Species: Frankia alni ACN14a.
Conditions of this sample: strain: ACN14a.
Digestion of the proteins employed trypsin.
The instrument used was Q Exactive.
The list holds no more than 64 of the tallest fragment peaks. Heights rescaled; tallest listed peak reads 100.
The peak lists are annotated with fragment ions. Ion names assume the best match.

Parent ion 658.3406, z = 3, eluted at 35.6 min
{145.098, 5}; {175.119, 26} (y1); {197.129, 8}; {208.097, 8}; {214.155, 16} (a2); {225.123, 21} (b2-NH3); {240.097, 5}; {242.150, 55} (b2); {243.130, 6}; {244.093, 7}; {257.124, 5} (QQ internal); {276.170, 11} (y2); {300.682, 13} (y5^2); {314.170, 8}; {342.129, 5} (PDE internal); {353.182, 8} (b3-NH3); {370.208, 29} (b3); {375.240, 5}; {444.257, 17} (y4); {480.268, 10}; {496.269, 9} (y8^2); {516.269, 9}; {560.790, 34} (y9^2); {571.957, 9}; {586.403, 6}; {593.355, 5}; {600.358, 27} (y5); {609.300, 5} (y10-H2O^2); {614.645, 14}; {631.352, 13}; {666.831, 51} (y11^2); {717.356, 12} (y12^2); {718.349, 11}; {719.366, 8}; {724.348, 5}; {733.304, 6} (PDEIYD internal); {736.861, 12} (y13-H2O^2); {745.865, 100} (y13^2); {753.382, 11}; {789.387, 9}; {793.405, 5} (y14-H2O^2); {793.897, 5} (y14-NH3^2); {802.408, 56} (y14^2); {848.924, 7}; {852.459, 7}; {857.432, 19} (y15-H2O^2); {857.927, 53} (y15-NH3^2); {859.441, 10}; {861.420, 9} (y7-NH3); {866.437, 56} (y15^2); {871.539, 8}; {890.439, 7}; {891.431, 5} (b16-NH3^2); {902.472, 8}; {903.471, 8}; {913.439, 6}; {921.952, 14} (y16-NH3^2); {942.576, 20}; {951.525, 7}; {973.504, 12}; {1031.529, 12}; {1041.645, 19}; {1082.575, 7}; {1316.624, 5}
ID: LQQIGTPDEIYDRPATR (confidence 0.99)
Formula: C85H137N25O29
Theoretical neutral mass: 1972.0014 Da
Precursor error: -0.7 ppm
Intensity explained: 69%
Protein: Sugar transport ATP-hydrolyzing subunit (Partial match) (FRAAL0961, Q0RS38)
Protein's organism: Frankia alni
Measured neutral mass: 1972.000 Da
Order not fixed by the main ion series: L1-Q2, P7-D8, I10-D12, P14-A15